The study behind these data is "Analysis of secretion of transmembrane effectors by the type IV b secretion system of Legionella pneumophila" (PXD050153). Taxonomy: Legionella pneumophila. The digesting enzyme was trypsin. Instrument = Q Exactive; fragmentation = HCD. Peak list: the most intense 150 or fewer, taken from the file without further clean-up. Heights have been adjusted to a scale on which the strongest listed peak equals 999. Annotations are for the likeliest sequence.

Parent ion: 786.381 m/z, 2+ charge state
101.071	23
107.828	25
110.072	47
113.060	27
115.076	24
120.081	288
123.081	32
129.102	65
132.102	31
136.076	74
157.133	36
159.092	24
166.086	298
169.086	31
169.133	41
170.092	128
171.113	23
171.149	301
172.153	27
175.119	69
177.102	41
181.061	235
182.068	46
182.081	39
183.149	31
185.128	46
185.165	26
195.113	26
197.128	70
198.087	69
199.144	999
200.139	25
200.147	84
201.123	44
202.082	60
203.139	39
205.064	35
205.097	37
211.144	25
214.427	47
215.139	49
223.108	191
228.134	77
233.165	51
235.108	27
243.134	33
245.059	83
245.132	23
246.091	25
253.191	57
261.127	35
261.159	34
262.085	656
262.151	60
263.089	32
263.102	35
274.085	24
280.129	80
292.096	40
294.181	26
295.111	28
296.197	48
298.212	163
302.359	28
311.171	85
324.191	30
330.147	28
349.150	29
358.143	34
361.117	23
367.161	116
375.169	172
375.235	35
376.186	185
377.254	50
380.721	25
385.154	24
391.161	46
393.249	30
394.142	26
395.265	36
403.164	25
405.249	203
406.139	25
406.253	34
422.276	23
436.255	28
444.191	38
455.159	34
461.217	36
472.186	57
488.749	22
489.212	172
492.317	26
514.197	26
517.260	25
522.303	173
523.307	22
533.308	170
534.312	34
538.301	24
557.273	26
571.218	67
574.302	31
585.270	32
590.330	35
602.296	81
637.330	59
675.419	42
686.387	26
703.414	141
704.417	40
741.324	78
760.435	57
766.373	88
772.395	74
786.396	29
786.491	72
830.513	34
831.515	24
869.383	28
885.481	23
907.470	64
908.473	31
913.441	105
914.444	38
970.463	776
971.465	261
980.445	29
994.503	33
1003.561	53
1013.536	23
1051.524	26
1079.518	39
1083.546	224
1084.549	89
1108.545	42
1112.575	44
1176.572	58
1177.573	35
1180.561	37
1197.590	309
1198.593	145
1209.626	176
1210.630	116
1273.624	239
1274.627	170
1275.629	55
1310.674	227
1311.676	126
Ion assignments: y1 175.119, y2 262.151, y3 375.235, y4 522.303, y5 637.330, y6 766.373, y7 913.441, y8 970.463, y9 1083.546, y10 1197.590, y11 1310.674, b2 262.085, b3 375.169, b4 489.212, b5 602.296, y10-NH3 1180.561, b2-CH4SO 198.087, b2-NH3 245.059, b3-CH4SO 311.171, b3-NH3 358.143, b4-NH3 472.186, b5-CH4SO 538.301, b5-NH3 585.270, a4 461.217, a5 574.302, int. DFL 376.186, Imm-F 120.081, b2 iso1 263.089, y4 iso1 523.307, y7 iso1 914.444, y8 iso1 971.465, y9 iso1 1084.549, y10 iso1 1198.593, y11 iso1 1311.676
Suggested sequence: NM[+15.9949]LNIGFEDFLSR
Est. probability: 0.99
Elemental formula: C69H106N18O22S
Calculated mass: 1570.7450 Da
Matched intensity: 39%
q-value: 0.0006
Residues the ladder does not order: N1-M2